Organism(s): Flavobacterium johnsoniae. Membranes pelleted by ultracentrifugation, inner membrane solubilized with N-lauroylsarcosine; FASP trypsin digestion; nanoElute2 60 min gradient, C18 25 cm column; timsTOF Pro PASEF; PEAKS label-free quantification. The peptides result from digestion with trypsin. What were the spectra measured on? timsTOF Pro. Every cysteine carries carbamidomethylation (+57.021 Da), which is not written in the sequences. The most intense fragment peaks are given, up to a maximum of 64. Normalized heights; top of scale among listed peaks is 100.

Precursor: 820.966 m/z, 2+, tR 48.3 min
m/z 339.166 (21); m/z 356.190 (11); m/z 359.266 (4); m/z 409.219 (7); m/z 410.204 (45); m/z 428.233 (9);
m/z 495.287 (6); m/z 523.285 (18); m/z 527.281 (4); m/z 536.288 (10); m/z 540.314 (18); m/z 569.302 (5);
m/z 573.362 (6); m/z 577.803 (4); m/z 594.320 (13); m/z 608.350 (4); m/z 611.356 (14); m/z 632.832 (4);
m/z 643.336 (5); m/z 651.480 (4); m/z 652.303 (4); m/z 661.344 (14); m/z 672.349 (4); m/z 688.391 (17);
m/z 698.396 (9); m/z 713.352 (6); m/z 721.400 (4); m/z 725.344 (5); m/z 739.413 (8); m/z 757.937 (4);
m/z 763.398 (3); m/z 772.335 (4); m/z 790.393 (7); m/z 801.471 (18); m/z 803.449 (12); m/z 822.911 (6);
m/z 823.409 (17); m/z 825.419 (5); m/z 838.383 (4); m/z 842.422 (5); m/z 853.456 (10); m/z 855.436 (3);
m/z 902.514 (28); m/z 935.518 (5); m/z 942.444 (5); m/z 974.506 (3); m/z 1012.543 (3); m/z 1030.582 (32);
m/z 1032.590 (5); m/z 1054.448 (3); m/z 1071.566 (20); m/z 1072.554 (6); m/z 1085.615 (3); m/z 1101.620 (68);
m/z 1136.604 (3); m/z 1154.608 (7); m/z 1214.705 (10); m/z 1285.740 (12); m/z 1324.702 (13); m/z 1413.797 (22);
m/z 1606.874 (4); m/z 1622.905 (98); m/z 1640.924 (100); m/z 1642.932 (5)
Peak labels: 359.266 y3 +VLK, 573.362 y5 +DV, 688.391 y6 +D, 801.471 y7 +I, 902.514 y8 +T, 1030.582 y9 +Q, 1101.620 y10 +A, 1214.705 y11 +L, 1285.740 y12 +A, 1413.797 y13 +Q, 356.190 b3 +QVQ, 540.314 b5 +AL, 611.356 b6 +A, 739.413 b7 +Q, 698.396 y13-H2O²⁺, 339.166 b3-NH3, 409.219 b4-H2O, 410.204 b4-NH3, 523.285 b5-NH3, 594.320 b6-NH3, 721.400 b7-H2O, 1640.924 precursor
Matches:
  QVQALAQTIDDVVLK, firm
PTMs: none
Formula: C72H125N19O24
Monoisotopic mass: 1639.9145 Da
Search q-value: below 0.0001
Stretches of unproven order: Q1-V2, D11-V12, V13-K15